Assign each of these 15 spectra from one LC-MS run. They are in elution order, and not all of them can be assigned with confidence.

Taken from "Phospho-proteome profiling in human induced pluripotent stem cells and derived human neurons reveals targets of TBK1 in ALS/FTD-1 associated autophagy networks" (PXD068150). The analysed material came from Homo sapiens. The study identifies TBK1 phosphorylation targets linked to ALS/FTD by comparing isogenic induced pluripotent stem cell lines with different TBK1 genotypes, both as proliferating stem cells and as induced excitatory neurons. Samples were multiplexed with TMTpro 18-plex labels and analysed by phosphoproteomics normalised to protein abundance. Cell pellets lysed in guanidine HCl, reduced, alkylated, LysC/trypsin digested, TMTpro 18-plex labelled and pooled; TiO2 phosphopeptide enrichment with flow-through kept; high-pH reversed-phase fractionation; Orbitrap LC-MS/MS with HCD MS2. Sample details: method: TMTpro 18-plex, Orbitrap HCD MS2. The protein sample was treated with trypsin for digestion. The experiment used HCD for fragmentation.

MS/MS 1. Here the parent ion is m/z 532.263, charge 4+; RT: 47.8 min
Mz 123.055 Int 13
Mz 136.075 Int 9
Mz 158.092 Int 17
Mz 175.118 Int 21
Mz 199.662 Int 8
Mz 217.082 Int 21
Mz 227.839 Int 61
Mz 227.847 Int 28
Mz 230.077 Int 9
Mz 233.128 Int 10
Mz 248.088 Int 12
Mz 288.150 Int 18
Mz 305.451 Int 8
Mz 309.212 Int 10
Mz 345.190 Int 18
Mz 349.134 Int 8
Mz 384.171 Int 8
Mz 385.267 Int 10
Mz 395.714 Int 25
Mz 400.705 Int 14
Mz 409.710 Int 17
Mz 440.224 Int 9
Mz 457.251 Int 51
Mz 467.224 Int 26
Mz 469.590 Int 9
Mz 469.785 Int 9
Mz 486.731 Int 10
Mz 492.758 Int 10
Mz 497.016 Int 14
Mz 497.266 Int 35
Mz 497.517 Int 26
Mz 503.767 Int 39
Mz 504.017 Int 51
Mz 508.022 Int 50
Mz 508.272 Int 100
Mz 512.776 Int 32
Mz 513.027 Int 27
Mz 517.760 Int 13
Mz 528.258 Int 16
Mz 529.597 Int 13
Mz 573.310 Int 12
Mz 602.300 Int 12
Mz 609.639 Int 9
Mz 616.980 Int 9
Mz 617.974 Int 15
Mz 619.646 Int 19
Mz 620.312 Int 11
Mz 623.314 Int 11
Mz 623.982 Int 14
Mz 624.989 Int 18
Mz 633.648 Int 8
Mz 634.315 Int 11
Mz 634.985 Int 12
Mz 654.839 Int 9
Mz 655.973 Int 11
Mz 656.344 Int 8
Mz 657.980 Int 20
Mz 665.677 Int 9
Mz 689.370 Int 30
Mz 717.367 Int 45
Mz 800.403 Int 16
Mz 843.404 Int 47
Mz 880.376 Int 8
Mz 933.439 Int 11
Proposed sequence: unassigned

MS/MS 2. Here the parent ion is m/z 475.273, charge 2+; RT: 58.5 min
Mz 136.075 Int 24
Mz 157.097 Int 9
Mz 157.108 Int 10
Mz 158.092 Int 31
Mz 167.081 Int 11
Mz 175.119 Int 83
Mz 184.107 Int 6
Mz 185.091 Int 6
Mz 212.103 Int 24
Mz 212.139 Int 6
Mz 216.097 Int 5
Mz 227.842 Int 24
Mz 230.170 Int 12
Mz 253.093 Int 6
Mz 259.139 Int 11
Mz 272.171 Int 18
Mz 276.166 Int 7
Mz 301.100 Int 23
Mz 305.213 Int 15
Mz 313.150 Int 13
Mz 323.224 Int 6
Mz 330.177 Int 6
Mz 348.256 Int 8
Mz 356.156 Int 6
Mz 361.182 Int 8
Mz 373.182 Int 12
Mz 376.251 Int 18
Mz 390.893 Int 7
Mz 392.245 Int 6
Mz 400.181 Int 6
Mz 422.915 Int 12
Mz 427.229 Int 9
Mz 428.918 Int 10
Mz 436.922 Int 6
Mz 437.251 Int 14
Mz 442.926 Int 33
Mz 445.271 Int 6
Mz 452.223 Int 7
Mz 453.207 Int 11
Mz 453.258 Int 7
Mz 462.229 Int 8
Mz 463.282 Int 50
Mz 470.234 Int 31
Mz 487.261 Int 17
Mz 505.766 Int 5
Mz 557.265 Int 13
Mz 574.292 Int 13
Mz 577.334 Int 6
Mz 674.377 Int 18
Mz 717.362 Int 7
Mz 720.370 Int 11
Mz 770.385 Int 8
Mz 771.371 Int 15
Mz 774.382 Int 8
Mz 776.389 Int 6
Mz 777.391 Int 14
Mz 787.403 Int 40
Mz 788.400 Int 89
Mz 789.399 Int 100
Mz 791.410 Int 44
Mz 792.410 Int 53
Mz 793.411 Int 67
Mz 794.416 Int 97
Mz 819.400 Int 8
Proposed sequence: none found

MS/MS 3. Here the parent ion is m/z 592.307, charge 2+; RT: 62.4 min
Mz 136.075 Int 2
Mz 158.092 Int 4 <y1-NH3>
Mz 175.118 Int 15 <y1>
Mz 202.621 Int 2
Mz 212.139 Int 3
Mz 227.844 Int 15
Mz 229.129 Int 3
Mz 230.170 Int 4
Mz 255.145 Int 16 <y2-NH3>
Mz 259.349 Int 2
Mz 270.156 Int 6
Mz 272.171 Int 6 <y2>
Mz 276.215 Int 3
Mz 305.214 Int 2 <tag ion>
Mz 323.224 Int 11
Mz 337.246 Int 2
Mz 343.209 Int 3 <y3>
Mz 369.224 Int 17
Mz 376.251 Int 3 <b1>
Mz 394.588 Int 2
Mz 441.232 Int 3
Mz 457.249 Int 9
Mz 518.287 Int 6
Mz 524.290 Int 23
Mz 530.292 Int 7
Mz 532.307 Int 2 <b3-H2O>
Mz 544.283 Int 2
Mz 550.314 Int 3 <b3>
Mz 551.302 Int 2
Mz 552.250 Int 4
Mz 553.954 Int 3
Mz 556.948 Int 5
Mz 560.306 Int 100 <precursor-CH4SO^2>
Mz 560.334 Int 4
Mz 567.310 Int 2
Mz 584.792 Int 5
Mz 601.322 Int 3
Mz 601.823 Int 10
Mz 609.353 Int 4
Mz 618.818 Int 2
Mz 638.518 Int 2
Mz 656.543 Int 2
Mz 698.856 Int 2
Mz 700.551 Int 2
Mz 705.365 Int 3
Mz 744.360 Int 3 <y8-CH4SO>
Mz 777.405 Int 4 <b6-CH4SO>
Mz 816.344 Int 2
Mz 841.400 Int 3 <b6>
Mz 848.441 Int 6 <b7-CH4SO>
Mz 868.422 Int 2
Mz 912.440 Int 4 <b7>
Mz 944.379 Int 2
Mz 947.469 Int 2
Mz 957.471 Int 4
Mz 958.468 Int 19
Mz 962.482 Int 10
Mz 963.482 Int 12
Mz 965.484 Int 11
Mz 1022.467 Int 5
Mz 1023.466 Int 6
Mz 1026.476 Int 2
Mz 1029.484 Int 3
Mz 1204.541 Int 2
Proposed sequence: [TMTpro]-ASSSM[Oxidation]GAPR
Posterior probability: 0.70
Competing matches: -

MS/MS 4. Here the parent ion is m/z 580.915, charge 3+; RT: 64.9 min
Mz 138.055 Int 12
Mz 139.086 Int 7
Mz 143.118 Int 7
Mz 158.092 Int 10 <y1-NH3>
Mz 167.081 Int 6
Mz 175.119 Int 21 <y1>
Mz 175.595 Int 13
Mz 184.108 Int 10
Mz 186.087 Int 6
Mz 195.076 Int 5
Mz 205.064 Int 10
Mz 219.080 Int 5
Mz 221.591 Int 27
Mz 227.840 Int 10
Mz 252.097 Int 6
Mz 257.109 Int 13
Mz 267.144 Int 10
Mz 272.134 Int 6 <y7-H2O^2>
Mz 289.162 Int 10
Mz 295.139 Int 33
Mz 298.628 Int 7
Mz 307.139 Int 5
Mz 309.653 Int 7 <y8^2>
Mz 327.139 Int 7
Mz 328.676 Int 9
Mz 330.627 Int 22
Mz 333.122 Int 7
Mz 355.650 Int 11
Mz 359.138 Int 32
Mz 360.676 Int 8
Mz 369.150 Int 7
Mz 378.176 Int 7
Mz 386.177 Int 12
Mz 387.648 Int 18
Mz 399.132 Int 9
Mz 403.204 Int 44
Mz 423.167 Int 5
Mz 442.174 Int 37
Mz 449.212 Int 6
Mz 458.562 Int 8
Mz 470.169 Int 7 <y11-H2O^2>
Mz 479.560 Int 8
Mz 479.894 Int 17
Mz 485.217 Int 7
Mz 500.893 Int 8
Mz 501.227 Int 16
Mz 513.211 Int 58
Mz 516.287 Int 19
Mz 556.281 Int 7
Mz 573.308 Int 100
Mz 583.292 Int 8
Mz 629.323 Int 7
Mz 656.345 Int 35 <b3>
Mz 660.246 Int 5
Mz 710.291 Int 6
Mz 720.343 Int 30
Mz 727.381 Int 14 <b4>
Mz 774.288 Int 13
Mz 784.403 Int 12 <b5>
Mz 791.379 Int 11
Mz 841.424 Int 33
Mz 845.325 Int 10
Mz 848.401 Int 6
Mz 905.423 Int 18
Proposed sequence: [TMTpro]-AS[Phospho]LAGS[Phospho]DGGGGGGSAR
Posterior probability: 0.35
Competing matches: -

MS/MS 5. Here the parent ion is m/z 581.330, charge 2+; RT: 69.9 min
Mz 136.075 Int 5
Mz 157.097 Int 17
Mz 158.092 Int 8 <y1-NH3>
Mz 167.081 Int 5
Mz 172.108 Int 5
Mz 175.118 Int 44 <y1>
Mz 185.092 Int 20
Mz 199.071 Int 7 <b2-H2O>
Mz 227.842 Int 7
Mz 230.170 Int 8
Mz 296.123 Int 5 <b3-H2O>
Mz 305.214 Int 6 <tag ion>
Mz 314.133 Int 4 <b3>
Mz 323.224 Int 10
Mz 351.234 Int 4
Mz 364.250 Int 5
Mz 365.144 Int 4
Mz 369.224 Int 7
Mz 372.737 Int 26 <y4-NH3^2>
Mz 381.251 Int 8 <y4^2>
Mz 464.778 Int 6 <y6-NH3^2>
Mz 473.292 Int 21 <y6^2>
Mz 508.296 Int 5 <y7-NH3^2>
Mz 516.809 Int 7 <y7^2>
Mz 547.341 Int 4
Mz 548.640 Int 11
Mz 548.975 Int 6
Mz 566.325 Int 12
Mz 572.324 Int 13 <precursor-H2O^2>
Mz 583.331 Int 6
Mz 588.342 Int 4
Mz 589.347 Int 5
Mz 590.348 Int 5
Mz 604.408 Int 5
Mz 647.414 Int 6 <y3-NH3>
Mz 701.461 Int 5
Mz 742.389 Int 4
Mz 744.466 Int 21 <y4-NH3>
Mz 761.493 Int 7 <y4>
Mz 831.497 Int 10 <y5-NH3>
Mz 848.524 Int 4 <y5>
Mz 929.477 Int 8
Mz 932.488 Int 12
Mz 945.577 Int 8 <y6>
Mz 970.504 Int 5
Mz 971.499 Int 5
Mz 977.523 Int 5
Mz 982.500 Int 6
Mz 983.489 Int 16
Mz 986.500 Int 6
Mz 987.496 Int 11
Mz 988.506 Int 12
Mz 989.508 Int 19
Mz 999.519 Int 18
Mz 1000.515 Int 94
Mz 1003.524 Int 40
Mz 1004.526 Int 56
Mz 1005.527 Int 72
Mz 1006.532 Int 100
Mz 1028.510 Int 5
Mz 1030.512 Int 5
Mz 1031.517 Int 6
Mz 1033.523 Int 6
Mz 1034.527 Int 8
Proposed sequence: [Acetyl]-SSPSPGK[TMTpro]R
Posterior probability: 0.80
Competing matches: -

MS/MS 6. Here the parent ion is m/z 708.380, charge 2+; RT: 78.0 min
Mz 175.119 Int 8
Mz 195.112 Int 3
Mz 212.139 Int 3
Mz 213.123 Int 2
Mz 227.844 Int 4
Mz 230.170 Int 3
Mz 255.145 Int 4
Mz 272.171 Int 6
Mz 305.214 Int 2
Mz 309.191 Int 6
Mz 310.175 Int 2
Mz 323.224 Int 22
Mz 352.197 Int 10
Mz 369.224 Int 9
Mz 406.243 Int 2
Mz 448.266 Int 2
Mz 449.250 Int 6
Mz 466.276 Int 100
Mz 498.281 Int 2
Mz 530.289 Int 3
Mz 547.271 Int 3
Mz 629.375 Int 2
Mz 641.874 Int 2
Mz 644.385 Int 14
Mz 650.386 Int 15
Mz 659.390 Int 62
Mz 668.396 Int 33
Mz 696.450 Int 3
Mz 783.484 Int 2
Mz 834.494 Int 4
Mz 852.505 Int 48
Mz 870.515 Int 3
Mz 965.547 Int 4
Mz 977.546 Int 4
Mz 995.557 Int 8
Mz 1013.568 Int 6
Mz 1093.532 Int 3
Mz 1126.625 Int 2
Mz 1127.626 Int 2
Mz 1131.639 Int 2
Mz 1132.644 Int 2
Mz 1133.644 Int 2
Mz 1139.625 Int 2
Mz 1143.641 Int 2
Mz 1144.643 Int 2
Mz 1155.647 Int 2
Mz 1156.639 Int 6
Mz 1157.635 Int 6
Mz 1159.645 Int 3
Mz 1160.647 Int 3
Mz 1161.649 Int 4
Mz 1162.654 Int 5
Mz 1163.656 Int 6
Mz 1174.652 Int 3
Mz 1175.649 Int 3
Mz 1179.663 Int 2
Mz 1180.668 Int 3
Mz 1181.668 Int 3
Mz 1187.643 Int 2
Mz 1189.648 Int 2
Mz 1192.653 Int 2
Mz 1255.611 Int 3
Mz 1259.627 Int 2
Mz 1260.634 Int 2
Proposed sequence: no confident match

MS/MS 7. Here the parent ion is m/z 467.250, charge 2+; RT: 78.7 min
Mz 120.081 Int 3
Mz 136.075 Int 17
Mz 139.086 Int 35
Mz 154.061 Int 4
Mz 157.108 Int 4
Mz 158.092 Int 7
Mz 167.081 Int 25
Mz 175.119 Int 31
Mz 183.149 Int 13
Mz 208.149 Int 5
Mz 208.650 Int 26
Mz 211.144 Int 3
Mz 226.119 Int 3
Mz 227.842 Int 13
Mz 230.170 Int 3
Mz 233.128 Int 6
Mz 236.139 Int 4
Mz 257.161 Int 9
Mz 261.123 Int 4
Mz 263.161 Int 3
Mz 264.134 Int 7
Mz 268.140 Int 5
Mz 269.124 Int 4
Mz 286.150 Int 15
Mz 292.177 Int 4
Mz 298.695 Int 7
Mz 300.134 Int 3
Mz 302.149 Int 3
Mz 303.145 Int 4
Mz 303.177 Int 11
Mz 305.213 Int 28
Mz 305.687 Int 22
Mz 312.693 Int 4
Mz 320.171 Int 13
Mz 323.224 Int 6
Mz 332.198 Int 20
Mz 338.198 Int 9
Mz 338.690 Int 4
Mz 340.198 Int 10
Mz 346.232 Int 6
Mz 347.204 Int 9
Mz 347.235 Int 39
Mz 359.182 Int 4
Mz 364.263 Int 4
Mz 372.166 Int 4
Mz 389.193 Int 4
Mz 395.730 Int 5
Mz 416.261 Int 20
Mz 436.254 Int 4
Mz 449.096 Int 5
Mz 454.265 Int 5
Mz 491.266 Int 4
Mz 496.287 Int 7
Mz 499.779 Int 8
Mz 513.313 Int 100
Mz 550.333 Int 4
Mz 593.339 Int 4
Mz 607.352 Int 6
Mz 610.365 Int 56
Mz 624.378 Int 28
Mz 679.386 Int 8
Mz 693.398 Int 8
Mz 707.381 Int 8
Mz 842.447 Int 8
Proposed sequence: unidentified

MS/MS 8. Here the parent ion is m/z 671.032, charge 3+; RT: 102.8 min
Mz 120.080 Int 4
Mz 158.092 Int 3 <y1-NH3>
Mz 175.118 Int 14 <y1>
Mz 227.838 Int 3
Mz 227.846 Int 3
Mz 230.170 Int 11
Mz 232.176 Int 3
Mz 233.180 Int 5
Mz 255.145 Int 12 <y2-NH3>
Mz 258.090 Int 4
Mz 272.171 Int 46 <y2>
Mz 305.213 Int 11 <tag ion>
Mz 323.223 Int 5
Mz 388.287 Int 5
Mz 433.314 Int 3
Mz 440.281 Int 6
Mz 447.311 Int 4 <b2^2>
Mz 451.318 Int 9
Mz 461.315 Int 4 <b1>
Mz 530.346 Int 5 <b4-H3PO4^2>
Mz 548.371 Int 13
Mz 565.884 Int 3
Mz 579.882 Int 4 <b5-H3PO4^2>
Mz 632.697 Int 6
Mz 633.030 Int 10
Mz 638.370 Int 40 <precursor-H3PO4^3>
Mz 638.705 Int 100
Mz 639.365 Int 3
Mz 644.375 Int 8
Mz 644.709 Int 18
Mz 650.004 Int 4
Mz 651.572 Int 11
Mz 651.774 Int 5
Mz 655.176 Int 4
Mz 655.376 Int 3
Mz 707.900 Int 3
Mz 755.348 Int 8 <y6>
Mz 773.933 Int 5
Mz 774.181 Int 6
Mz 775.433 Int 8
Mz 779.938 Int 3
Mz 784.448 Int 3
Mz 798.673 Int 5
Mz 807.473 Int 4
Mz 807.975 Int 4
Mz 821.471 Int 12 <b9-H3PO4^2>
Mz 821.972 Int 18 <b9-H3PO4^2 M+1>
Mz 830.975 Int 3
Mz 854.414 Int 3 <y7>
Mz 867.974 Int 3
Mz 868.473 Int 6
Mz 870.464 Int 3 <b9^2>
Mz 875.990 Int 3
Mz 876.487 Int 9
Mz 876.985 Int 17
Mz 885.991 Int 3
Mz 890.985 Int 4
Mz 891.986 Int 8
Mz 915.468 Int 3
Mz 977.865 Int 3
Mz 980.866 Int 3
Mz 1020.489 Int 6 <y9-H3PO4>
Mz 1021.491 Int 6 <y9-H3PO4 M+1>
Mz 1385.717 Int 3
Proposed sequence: [TMTpro]-RK[TMTpro]PS[Phospho]VPC[Carbamidomethyl]PEPR
Posterior probability: 0.85
Competing matches: -
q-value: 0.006

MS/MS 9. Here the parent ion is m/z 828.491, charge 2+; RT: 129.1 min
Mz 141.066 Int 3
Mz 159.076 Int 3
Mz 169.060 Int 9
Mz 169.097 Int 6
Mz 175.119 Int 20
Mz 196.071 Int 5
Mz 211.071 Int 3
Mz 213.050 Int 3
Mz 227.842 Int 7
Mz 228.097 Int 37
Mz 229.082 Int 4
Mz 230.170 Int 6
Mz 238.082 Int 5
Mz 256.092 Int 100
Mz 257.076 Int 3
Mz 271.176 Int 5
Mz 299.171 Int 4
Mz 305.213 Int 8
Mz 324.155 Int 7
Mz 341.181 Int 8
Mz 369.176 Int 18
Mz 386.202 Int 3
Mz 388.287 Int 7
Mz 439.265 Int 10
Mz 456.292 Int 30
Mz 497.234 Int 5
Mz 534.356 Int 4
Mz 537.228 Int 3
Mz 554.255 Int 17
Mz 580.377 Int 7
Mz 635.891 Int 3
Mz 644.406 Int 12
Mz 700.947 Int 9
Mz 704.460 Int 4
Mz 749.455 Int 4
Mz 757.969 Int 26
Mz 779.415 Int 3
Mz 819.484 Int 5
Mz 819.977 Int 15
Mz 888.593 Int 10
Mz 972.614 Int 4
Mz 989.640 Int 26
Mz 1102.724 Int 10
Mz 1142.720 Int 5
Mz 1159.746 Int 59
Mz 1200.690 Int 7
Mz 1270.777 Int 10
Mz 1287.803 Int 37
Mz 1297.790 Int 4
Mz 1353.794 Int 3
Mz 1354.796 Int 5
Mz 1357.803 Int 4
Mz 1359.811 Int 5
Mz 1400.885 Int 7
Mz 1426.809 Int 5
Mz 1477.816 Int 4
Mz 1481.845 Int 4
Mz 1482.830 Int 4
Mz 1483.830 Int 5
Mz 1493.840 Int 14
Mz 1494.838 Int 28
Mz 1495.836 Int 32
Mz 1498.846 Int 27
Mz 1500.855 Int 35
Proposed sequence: none found

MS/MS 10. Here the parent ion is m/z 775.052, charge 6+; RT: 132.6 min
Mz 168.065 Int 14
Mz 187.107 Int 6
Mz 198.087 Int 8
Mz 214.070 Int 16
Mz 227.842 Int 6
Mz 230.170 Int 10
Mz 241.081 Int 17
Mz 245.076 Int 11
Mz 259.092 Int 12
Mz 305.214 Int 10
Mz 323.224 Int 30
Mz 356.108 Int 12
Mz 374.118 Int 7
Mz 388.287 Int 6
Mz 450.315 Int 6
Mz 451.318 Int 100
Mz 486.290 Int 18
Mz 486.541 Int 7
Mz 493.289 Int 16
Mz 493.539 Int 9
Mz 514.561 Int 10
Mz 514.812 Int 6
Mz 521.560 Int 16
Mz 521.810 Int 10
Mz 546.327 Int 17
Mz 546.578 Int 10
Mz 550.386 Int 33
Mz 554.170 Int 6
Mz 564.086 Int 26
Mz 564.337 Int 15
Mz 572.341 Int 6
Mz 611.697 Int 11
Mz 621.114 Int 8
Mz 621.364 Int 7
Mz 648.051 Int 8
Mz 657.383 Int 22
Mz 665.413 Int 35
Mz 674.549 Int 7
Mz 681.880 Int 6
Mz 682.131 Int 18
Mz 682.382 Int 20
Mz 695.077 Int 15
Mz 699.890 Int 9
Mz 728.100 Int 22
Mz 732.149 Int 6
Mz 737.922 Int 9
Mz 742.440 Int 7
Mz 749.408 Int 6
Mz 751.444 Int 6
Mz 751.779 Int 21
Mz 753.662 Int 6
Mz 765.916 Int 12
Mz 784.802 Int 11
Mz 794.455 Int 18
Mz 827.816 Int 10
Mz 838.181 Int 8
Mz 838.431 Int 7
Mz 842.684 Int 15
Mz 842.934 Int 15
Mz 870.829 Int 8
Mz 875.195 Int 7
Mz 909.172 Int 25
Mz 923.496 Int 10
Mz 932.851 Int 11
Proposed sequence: no reliable match

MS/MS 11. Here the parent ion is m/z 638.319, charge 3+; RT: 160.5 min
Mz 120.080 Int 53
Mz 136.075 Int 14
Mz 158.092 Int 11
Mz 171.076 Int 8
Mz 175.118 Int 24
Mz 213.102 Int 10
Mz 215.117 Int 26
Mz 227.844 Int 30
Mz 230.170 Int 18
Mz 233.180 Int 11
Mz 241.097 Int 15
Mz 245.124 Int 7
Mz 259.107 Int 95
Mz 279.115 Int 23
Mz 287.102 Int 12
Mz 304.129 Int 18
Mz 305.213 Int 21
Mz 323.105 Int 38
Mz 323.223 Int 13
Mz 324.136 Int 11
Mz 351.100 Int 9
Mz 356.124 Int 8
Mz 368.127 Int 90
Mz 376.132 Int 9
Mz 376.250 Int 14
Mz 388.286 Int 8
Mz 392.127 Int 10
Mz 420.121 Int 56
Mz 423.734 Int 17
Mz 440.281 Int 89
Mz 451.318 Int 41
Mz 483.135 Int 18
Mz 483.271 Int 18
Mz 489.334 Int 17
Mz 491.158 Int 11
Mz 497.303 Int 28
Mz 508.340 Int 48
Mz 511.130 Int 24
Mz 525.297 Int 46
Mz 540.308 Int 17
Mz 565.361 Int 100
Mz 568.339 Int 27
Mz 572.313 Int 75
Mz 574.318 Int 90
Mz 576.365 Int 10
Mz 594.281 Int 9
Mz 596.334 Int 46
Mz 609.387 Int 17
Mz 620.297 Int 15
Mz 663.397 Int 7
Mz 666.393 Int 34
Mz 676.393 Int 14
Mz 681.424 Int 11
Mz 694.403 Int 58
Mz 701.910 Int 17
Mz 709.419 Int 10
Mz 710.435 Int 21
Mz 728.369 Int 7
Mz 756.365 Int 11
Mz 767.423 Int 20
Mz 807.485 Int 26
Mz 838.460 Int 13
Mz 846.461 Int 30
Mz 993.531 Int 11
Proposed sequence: not identified

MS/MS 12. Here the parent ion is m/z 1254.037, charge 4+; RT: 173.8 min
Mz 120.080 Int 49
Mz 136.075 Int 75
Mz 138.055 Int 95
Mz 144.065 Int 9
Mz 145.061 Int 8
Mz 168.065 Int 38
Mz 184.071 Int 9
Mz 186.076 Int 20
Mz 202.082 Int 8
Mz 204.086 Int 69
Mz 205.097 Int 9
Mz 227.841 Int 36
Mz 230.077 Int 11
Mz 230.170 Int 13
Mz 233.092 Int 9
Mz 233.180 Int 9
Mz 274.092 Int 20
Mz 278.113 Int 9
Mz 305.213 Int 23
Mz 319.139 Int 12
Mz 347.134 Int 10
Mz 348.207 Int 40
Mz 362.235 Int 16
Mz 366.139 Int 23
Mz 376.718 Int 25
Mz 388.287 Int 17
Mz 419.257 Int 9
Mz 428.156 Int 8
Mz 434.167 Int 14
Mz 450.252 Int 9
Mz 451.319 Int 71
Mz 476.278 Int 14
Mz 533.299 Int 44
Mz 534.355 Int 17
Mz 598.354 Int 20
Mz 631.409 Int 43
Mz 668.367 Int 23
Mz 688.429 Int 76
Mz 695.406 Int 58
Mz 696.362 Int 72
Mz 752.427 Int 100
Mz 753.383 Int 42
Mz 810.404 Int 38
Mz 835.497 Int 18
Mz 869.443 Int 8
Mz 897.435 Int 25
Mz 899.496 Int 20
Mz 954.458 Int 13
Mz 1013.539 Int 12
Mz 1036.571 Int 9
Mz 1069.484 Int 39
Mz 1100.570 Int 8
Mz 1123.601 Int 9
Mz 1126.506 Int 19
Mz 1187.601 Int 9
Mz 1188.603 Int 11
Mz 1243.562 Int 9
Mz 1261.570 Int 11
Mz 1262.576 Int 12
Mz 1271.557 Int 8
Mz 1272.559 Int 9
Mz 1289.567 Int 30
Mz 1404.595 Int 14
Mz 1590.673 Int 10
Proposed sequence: no peptide assigned

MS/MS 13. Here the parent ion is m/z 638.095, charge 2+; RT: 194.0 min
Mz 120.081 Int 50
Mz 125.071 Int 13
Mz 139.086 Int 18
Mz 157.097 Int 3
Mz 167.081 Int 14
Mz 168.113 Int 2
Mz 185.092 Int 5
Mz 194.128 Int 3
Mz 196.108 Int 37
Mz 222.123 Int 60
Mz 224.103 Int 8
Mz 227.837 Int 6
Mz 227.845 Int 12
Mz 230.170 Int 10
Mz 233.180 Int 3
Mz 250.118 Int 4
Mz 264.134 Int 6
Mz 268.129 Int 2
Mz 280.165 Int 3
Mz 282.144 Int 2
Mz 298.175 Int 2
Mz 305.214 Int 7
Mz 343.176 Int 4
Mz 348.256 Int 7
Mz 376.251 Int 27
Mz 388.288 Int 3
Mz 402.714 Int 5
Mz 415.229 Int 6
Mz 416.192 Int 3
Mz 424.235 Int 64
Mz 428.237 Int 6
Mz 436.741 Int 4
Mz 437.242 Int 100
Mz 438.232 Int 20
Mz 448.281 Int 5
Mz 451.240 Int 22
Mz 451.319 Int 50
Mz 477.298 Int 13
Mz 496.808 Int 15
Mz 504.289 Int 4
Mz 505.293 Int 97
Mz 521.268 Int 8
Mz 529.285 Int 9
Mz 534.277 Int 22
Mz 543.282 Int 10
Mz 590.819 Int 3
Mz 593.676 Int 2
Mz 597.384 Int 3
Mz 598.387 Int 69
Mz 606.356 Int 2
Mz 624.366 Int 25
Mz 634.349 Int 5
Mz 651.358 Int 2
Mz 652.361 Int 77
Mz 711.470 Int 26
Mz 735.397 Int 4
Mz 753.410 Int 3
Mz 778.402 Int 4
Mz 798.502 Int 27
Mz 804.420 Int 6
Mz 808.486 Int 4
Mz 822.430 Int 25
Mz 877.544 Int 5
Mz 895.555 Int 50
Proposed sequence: not identified

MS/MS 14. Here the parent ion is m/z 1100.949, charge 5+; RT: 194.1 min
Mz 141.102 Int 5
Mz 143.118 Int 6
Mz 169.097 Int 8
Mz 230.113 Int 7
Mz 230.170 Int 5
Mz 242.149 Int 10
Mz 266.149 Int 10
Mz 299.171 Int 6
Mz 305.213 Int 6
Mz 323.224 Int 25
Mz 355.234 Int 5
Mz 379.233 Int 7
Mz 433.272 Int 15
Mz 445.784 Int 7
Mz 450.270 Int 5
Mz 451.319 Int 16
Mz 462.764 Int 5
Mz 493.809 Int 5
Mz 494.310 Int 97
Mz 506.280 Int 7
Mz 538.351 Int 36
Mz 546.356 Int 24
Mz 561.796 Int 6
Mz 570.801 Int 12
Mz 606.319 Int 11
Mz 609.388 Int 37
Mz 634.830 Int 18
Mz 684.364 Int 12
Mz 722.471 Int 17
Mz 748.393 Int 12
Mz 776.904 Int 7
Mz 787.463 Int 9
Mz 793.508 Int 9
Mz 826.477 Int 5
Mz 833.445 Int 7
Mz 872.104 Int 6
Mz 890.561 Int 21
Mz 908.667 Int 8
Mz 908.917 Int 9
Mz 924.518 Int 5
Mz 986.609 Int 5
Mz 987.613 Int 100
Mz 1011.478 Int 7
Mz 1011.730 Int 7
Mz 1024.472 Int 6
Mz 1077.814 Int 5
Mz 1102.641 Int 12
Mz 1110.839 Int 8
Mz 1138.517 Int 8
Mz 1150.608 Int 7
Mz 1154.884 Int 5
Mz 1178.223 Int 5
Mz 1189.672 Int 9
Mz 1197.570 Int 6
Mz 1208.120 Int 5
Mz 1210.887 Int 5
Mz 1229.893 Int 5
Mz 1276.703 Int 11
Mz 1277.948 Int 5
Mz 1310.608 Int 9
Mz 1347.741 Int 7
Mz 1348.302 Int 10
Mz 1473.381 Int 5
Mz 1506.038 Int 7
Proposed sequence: not identified

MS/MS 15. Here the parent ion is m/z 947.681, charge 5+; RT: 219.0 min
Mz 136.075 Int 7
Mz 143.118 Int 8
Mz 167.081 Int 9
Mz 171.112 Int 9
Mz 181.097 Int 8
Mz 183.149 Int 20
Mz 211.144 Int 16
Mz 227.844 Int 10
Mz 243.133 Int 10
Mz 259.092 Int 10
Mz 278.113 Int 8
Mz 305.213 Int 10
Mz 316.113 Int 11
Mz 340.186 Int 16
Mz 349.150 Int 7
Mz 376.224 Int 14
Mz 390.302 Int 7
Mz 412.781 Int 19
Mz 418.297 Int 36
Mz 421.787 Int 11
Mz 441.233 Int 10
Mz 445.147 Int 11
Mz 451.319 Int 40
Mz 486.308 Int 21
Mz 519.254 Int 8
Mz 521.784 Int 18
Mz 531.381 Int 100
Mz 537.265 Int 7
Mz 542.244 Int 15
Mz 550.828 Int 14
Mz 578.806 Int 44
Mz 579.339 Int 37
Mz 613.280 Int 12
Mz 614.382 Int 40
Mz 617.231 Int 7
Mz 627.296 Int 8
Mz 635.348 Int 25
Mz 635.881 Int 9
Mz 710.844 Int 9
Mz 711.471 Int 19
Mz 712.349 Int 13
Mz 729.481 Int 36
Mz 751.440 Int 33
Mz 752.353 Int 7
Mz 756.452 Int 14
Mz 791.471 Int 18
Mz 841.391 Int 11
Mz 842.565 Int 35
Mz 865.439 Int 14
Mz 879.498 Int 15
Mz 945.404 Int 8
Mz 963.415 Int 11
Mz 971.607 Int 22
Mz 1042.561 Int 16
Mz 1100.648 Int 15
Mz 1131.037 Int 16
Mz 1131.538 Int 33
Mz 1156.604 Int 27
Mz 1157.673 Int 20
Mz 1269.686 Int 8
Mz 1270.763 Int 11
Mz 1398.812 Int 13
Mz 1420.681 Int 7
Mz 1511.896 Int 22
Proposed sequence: unidentified